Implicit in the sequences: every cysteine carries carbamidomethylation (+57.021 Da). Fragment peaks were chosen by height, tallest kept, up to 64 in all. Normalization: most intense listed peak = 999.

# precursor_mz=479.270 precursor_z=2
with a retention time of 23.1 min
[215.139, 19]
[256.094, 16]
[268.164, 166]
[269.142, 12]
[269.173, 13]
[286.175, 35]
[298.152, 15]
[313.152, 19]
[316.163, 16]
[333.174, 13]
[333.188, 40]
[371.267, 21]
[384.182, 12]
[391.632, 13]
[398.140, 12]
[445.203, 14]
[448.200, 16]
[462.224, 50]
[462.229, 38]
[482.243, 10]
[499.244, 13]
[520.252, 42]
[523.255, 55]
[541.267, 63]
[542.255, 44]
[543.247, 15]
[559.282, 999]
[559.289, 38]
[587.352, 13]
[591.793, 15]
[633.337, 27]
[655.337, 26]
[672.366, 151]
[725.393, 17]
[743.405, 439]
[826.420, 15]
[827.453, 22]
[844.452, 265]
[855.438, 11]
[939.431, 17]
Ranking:
1. ITALPEGTR	firm
Modified residues: none
Theoretical neutral mass: 956.5291 Da
Matched intensity: 82%
Bond coverage: 6 of 8
Protein: UvrABC system protein A (uvrA, A0A0H3CB72)
Protein's organism: Caulobacter vibrioides
Neutral mass: 956.525 Da
Order not fixed by the main ion series: G7-R9
Annotated peaks:
b2	215.139
b3-H2O	268.164
b3	286.175
y3-NH3	316.163
y3	333.188
y4-NH3	445.203
y4	462.229
y5-H2O	541.267
y5-NH3	542.255
y5	559.282
y6-NH3	655.337
y6	672.366
y7-H2O	725.393
y7	743.405
y8	844.452

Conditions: The sample under study is from Caulobacter vibrioides NA1000. Conditions of this sample: strain: NA1000; material: whole cells. Protease used: trypsin. Source instrument: timsTOF Pro.